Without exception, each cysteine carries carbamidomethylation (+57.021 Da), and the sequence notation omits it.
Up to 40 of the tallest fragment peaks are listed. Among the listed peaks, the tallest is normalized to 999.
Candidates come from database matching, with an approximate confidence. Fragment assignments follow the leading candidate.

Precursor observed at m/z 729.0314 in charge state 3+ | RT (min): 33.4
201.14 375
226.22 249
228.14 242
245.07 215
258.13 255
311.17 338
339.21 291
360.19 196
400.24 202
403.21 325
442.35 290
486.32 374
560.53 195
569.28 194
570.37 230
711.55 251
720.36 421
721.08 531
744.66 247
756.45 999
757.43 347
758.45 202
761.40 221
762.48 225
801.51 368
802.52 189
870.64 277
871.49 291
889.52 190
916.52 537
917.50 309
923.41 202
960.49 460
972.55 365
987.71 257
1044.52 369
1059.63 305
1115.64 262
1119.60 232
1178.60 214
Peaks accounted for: 360.19 [y3+ +NAR]; 744.66 [y7+]; 801.51 [y8+ +G]; 916.52 [y9+ +N(+0.98)]; 987.71 [y10+ +A]; 1044.52 [y11+ +G]; 1115.64 [y12+ +A]; 870.64 [b10+]; 569.28 [y5-NH3+]; 226.22 [b3-NH3+]; 802.52 [y8+ isotope]; 917.50 [y9+ isotope]
Call: GNAETVVGAAEAAGAN(+0.98)GGTIINAR
How sure: high, 90%
Theoretical neutral mass: 2184.0771 Da | Error: -2.2 ppm | Explained intensity: 28% | Cleavages seen: 8 of 23 | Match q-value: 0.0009 | Observed mass: 2184.072 Da | Order not shown by the fragments: G1-A10, E11-A12, G18-I21, N22-R24

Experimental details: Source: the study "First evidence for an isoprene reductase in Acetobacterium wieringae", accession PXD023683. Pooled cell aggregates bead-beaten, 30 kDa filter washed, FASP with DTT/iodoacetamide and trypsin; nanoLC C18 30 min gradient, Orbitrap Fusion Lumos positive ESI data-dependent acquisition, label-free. Conditions of this sample: organism: enrichment culture (Acetobacterium wieringae and Comamonas sp.); material: cells; medium: H2/bicarbonate minimal medium; treatment: isoprene; time: 10 days. Digestion enzyme: trypsin. These are HCD spectra acquired on Orbitrap Fusion Lumos. Fragment tolerance: 0.5 m/z.